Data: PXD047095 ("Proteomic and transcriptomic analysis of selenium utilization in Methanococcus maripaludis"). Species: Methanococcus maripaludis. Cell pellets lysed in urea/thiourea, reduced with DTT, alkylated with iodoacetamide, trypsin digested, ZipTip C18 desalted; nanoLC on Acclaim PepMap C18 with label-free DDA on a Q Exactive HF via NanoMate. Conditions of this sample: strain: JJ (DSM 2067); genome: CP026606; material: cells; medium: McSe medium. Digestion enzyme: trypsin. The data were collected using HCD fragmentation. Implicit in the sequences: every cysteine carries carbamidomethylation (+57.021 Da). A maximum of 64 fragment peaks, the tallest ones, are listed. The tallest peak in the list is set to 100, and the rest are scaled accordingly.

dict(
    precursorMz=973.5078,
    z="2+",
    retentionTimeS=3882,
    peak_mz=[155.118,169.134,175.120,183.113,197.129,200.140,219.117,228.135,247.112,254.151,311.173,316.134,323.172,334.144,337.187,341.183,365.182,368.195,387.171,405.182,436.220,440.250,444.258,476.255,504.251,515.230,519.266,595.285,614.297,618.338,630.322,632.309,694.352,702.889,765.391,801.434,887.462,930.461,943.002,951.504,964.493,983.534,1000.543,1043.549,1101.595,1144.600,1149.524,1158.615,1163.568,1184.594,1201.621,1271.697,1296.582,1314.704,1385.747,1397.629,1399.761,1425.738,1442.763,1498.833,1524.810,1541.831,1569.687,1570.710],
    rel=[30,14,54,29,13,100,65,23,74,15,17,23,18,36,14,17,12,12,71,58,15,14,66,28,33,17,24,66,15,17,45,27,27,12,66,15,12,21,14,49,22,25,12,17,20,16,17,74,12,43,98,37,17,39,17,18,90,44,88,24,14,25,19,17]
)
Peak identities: 175.120 = y(1), 444.258 = y(4), 630.322 = y(6), 930.461 = y(8), 1043.549 = y(9), 1144.600 = y(10), 1201.621 = y(11), 1314.704 = y(12), 1385.747 = y(13), 1442.763 = y(14), 1541.831 = y(15), 247.112 = b(2), 334.144 = b(3), 405.182 = b(4), 504.251 = b(5), 632.309 = b(7), 1184.594 = y(11)-NH3, 1425.738 = y(14)-NH3, 1524.810 = y(15)-NH3, 183.113 = b(2)-CH4SO, 316.134 = b(3)-H2O, 341.183 = b(4)-CH4SO, 387.171 = b(4)-H2O, 440.250 = b(5)-CH4SO, 614.297 = b(7)-H2O, 219.117 = a(2), 476.255 = a(5), 964.493 = parent-H2O 2+, 228.135 = internal AVG
Best hit: M(+15.99)VSAVGAIGTIEK(+43.01)GEPTAR - very likely
Modifications: oxidation on M1 and carbamylation on K13
Molecular formula: C81H140N24O29S
Precursor error: +3.7 ppm
Intensity explained: 54%
Order not fixed by the main ion series: M1-V2, E12-K13, G14-E15, P16-A18